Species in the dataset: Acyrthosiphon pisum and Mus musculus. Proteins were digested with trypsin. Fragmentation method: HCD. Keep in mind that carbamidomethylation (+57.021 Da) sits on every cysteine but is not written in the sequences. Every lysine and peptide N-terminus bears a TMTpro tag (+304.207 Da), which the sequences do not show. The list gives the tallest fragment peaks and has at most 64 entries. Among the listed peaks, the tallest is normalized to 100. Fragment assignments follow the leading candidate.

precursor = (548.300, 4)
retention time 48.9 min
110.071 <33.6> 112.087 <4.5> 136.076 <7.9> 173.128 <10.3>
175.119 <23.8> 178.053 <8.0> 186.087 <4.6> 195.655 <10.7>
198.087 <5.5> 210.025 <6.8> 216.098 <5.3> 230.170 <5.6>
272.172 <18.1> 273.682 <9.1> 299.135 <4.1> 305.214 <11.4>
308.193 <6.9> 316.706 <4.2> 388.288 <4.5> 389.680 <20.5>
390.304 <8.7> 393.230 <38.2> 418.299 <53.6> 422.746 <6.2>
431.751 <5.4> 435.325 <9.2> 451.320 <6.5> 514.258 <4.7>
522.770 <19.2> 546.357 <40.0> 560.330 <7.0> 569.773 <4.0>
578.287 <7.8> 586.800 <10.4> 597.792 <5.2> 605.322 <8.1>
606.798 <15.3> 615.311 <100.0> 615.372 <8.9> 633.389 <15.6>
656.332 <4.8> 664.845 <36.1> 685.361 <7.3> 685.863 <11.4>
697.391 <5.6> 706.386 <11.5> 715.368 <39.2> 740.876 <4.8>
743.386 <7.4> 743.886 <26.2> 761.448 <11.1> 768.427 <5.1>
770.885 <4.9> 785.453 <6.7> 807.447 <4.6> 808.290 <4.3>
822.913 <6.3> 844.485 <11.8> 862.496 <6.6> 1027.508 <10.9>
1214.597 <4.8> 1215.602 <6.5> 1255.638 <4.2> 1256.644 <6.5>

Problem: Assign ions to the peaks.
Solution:
ion	m/z
y1 +R	175.119
y6	785.453
y6²⁺	393.230
y9²⁺ +GSD	522.770
y10²⁺ +Q	586.800
y11²⁺ +G	615.311
y12²⁺ +V	664.845
y13²⁺ +T	715.368
y15²⁺ +SQ	822.913
b1 +I	418.299
b2 +Q	546.357
b3 +S	633.389
b4 +Q	761.448
b5 +T	862.496
y4-NH3	560.330
y5-NH3	697.391
y6-NH3	768.427
y9-NH3	1027.508
y9-NH3²⁺	514.258
y10-NH3²⁺	578.287
y11-NH3²⁺	606.798
y12-NH3²⁺	656.332
y14-NH3²⁺	770.885
b3-H2O	615.372
b5-H2O	844.485
a1	390.304
internal GQ	186.087
internal QS-H2O	198.087
internal QS	216.098
immonium H	110.071
immonium R-NH3	112.087
intact tag	305.214

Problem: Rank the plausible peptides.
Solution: {"IQSQTVGQGSDAHFRVR": "99%"}

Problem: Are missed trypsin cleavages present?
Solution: The number of missed sites is 1: after R15.

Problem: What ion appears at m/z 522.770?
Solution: For m/z 522.770, the assignment is y9²⁺: the last 9 residues (GSDAHFRVR), charge 2+.

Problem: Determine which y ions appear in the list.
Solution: y1, y6, y9, y10, y11, y12, y13 and y15.

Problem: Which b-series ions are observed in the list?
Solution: b1, b2, b3, b4 and b5.